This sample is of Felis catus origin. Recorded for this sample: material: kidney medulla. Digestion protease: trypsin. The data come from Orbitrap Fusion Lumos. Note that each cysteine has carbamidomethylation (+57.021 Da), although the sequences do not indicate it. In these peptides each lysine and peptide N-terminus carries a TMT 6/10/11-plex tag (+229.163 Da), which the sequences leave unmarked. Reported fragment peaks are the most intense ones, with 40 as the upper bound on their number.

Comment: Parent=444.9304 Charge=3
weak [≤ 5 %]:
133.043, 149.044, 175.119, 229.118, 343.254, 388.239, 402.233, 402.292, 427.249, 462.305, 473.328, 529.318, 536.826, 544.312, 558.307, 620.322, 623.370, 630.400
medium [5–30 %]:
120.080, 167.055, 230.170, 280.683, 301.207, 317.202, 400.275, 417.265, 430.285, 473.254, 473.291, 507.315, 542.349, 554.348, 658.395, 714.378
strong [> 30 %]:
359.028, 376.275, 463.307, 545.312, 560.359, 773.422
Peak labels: 376.275 y1 | 463.307 y2 | 560.359 y3 | 280.683 y3++ | 317.202 b1 | 430.285 b2 | 545.312 b3 | 658.395 b4 | 773.422 b5 | 542.349 y3-H2O | 402.292 a2 | 630.400 a4 | 229.118 internal LD | 230.170 cleaved tag
Best candidate: SLDLDPSK
Reliability: 99%
Close rivals: nothing close
PTMs: only the fixed ones; Calculated mass: 1331.7702 Da; Share of listed intensity explained: 67%